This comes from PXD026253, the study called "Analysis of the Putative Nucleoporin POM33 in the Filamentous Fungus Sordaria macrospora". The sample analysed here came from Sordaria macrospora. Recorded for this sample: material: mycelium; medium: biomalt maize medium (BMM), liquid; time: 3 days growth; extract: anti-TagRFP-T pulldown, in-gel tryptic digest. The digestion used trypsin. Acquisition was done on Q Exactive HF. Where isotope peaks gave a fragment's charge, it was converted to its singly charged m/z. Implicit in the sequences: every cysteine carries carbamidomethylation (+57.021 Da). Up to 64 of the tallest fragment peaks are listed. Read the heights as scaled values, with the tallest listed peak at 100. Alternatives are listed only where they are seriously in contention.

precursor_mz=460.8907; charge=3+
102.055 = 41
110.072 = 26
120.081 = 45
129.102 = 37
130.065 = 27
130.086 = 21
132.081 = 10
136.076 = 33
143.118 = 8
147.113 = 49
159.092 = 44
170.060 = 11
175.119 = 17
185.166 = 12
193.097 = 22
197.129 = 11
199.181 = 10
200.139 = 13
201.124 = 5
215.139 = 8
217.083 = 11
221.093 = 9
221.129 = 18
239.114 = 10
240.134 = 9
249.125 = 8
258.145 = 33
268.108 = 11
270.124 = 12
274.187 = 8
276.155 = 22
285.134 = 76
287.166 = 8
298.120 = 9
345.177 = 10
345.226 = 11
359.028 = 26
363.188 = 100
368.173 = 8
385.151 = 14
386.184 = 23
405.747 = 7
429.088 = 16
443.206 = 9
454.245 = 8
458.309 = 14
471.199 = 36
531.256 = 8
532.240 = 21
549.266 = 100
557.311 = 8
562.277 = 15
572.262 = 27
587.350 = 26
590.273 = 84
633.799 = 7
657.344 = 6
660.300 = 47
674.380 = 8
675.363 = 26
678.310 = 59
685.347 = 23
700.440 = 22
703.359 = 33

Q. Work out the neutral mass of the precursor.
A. That works out to 1379.650 Da: (m/z − 1.00728) × 3.

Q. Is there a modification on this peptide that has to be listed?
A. No modification to report.

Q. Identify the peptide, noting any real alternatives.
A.
* FHTFGLEWSEK (99%)

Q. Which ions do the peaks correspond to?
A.
Imm-E 102.055
Imm-H 110.072
Imm-F 120.081
y1-H2O 129.102
y1-NH3 130.086
y1 147.113
Imm-W 159.092
int SE 217.083
int TF-CO 221.129
int HT 239.114
int TF 249.125
y2-H2O 258.145
y2 276.155
b2 285.134
y3-H2O 345.177
y3 363.188
b3-H2O 368.173
b3 386.184
int HTFG 443.206
y4-H2O 531.256
y4-NH3 532.240
y4 549.266
a5 562.277
b5-H2O 572.262
b5 590.273
y5-H2O 660.300
a6 675.363
y5 678.310
b6-H2O 685.347
b6 703.359